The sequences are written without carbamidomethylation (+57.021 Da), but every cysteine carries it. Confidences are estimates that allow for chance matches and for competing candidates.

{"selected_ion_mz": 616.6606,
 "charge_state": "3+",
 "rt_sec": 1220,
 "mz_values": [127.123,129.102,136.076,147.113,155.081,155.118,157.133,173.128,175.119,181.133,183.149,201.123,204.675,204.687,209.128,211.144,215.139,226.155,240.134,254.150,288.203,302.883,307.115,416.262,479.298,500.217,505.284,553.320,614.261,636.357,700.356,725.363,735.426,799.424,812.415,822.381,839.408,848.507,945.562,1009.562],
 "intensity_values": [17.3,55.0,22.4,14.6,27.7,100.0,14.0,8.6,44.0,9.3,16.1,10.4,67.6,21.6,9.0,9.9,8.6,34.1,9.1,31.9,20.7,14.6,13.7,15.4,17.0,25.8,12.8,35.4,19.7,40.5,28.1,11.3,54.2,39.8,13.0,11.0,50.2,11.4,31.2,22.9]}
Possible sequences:
- [+26.0157]-KAPGVMDNPLVM[+15.9949]HQLR (80%)
Measured neutral mass: 1846.960 Da
Ion assignments: b1 = 155.118, y6-CH4SO = 735.426, b8 = 839.408, y1 = 175.119, y5-CH4SO = 636.357, y6 = 799.424, y4 = 553.320, b2 = 226.155, int PGV = 254.150, y8-CH4SO = 945.562, y5 = 700.356, int PG = 155.081, int PGVMD = 500.217, y8 = 1009.562, y2 = 288.203, int PGVMDN = 614.261, a1 = 127.123, b5 = 479.298, int PL-CO = 183.149, y3 = 416.262, y8^2 = 505.284, y7-CH4SO = 848.507, b7 = 725.363, b8-NH3 = 822.381, int PL = 211.144, b2-NH3 = 209.128

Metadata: The origin of the sample is Mus musculus. The sample: genotype: wild type; treatment: IgG control pull-down. The digesting enzyme was trypsin. The peptide ions were fragmented by HCD; the mass spectrometer was Q Exactive.